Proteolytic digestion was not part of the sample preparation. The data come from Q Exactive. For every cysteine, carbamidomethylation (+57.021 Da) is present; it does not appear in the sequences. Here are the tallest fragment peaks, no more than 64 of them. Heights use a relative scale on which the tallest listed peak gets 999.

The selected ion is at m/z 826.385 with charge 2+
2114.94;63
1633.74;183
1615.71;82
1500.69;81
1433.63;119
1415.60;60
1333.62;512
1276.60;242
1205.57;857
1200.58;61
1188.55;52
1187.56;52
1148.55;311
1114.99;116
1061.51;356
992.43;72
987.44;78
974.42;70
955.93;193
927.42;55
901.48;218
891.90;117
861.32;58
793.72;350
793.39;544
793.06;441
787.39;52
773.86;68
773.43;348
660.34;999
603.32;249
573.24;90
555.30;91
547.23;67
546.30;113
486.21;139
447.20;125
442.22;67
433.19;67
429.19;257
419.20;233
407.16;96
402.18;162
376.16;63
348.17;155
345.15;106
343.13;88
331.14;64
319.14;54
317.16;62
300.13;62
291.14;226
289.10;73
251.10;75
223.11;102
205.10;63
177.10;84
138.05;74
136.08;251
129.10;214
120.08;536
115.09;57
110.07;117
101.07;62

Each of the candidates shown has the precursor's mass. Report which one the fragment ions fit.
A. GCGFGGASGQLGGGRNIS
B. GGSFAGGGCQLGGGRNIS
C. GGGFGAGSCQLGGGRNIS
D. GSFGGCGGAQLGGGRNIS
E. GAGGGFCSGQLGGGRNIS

GGGFGAGSCQLGGGRNIS, labeled C. Compare the matched b and y ions: 8 for A, 9 for B, 16 for C, 8 for D and 11 for E.

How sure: 99%
Annotation: 101.07 [imm Q] | 120.08 [imm F] | 177.10 [GF-CO internal] | 205.10 [GF internal] | 289.10 [CQ internal] | 291.14 [a(4)] | 319.14 [b(4)] | 348.17 [a(5)] | 376.16 [b(5)] | 419.20 [a(6)] | 429.19 [b(6)-H2O] | 447.20 [b(6)] | 486.21 [b(7)-H2O] | 546.30 [y(5)] | 573.24 [b(8)-H2O] | 603.32 [y(6)] | 660.34 [y(7)] | 773.43 [y(8)] | 773.86 [b(17)^2] | 901.48 [y(9)] | 974.42 [b(11)-H2O] | 992.43 [b(11)] | 1061.51 [y(10)] | 1148.55 [y(11)] | 1187.56 [y(12)-H2O] | 1188.55 [y(12)-NH3] | 1205.57 [y(12)] | 1276.60 [y(13)] | 1333.62 [y(14)] | 1433.63 [b(16)]